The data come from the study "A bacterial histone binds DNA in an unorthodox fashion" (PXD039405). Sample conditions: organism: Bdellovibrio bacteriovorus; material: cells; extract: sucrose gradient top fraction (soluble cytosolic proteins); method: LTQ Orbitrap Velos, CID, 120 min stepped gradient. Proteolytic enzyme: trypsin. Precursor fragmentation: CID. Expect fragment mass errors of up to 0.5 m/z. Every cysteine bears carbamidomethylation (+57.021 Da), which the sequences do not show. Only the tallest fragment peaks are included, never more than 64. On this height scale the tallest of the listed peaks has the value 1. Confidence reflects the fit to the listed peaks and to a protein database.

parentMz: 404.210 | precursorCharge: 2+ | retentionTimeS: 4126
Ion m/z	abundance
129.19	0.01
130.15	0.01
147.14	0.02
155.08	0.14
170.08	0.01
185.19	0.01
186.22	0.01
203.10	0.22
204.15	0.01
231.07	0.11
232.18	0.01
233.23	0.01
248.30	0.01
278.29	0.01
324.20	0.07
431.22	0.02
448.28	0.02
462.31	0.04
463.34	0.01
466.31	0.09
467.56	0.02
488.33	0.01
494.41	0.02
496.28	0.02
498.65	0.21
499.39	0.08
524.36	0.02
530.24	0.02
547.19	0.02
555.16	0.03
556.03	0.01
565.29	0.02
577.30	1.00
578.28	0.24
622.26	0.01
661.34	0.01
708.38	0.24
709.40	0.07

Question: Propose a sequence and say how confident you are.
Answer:
1. VMDLAMK - near certain

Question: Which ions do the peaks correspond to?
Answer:
203.10 → a2
231.07 → b2
462.31 → y4
463.34 → y4 M+1
577.30 → y5
578.28 → y5 M+1
708.38 → y6
709.40 → y6 M+1